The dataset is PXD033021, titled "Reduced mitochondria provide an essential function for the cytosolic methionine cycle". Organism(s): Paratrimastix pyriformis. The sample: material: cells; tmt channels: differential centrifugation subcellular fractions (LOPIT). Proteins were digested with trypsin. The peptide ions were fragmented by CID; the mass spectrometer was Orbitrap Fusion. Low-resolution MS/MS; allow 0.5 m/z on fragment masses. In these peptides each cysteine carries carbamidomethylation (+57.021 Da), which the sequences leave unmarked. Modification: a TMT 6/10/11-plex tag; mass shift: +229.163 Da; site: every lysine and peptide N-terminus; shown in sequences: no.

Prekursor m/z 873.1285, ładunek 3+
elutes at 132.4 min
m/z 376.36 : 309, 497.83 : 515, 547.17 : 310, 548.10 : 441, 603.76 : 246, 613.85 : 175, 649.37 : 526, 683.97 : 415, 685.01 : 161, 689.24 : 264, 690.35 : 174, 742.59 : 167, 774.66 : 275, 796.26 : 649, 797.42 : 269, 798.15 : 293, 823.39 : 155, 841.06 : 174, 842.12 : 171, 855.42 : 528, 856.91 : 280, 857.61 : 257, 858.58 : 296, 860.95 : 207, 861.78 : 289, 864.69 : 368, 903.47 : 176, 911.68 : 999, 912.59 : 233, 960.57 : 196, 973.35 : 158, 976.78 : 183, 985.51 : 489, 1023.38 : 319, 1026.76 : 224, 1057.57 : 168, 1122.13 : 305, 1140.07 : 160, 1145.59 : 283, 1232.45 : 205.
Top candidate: LVNEGHDVICLDNLFTGDK [confident, 99%]
Modified residues: only the fixed ones | Calculated mass: 2616.3623 Da | Explained intensity: 54% | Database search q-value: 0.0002 | From protein: UDP-glucuronic acid decarboxylase 1 (PAPYR_10609, A0ABQ8U5L2) | Residues: 33-51 | Residues whose order the peaks leave open: L1-D7, L11-D12, G17-D18
Peak assignments: 376.36 (y1) | 497.83 (b7²⁺) | 547.17 (b8²⁺) | 548.10 (y3) | 603.76 (b9²⁺) | 649.37 (y4) | 683.97 (b10²⁺) | 796.26 (y5) | 797.42 (y5 M+1) | 798.15 (b12²⁺) | 855.42 (b13²⁺) | 860.95 (y13-H2O²⁺) | 911.68 (b14²⁺) | 985.51 (b15²⁺) | 1023.38 (y7)